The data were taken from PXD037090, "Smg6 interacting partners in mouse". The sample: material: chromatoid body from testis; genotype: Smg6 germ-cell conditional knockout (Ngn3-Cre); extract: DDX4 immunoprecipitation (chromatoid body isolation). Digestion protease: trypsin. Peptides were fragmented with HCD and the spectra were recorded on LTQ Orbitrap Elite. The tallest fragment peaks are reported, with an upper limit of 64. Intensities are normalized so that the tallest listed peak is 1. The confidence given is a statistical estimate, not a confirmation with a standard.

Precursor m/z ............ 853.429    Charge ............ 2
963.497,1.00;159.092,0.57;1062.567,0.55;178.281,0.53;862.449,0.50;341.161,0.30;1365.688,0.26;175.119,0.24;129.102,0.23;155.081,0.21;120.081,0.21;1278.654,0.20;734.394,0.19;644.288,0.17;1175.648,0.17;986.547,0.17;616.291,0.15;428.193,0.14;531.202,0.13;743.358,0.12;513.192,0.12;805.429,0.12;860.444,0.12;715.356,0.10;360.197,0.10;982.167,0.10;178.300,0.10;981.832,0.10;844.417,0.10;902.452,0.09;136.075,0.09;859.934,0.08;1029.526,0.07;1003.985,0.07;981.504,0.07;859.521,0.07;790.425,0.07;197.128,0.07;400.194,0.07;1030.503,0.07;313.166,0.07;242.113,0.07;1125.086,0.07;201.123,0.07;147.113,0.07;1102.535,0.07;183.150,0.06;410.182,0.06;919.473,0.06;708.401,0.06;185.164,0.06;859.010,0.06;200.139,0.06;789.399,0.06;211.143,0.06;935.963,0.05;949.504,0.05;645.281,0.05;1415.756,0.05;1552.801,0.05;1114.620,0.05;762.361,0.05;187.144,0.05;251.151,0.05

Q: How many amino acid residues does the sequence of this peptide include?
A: It has 17 residues.

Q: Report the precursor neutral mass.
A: 1704.843 Da, calculated as (m/z − 1.00728) × 2.

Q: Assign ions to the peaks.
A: y1 +R = 175.119 | y3 +GQ = 360.197 | y7 = 734.394 | y8 +A = 805.429 | y9 +G = 862.449 | y10 +T = 963.497 | y11 +V = 1062.567 | y12 +L = 1175.648 | y13 +C = 1278.654 | y14 +S = 1365.688 | b2 +PG = 155.081 | b3 +W = 341.161 | b4 +S = 428.193 | b5 +C = 531.202 | b6 +L = 644.288 | b7 +V = 743.358 | b4-H2O = 410.182 | b5-H2O = 513.192 | a3 = 313.166 | a4 = 400.194 | a6 = 616.291 | a7 = 715.356 | internal VT = 201.123 | immonium F = 120.081 | immonium W = 159.092

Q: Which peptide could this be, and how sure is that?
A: PGWSCLVTGAGGFLGQR
Estimated probability: 99%
Alternative assignments: n/a

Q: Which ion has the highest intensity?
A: Identity of m/z 963.497: y10 - the last 10 residues (TGAGGFLGQR), charge 1+.

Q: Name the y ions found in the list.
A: y1, y3, y7, y8, y9, y10, y11, y12, y13 and y14.

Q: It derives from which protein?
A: 3 beta-hydroxysteroid dehydrogenase/Delta 5-->4-isomerase type 2 (Hsd3b2, P26149), residues 2 to 18; number of other genes with the same peptide: 5.

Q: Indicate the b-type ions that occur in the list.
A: b2, b3, b4, b5, b6 and b7.